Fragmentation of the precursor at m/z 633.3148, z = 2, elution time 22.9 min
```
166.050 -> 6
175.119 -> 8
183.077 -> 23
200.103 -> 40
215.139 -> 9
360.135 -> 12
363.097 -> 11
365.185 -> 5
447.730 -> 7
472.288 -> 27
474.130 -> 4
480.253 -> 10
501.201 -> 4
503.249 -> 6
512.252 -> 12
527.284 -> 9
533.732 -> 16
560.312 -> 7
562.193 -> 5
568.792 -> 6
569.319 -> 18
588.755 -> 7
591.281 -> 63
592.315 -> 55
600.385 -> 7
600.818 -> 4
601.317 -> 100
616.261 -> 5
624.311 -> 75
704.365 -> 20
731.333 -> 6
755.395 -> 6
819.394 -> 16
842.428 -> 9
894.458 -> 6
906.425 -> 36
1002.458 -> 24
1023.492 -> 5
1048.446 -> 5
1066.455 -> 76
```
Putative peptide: ELEM(ox)M(ox)KPTVR, probability 0.99
Modified residues: oxidation on M4 and oxidation on M5; Formula: C52H92N14O18S2; Calculated mass: 1264.6155 Da; Mass error: -0.4 ppm; Share of listed intensity explained: 37%; Bonds covered: 6 of 9; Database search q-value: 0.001; Measured neutral mass: 1264.615 Da
Annotated peaks:
y1+ 175.119
a2+ 215.139
y7++ 447.730
y4+ 472.288
y8-CH4SO++ 480.253
b4-H2O+ 501.201
y8-H2O++ 503.249
y8++ 512.252
y9++ 568.792
y5+ 600.385
p-CH4SO++ 601.317
p-H2O++ 624.311
y7+ 894.458
y8+ 1023.492
Probable second peptide in the scan: AQC(cam)SDLPEM(ox)AK (2+), giving b2+ 200.103, b3+ 360.135, y3+ 365.185, b5+ 562.193, y5+ 591.281, y6+ 704.365, y7+ 819.394, y8+ 906.425, y9+ 1066.455

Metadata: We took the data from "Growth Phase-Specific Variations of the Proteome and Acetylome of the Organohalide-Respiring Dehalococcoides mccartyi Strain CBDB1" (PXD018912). This sample is of Dehalococcoides mccartyi CBDB1 origin. Sample conditions: strain: CBDB1; material: cells; medium: carbonate-buffered synthetic medium with acetate, hydrogen and 1,2,3-trichlorobenzene. The peptides result from digestion with trypsin.